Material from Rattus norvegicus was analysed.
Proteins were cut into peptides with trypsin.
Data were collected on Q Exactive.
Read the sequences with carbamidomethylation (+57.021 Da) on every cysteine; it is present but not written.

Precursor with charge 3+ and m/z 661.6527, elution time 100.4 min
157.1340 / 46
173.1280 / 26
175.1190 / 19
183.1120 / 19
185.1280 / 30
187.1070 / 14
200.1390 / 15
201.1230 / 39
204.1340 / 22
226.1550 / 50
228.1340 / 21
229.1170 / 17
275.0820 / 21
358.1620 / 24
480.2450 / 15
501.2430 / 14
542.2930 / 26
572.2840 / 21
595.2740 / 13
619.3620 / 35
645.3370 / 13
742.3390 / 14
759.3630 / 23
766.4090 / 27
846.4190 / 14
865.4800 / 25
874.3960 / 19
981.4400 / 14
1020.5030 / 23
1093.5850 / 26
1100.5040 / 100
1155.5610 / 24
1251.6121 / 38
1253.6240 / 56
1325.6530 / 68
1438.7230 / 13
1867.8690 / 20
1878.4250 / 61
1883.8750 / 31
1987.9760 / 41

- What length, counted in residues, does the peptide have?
  17 amino acid residues.

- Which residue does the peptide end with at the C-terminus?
  K, that is, lysine.

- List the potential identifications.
  VGNCNIPKPNFFDFEGK 99%

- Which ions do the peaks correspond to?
  y9+ (1100.5040), y11+ (1325.6530), y16+ (1883.8750), y2+ (204.1340), y4+ (480.2450), y2-NH3+ (187.1070), y6+ (742.3390), y12+ (1438.7230), y5+ (595.2740)
Another precursor seems to contribute: VEEVVYDLSIR, 2+, precursor 661.35. Ions: y1+ (175.1190), b2+ (229.1170), b3+ (358.1620), y6+ (766.4090), y7+ (865.4800), y9+ (1093.5850)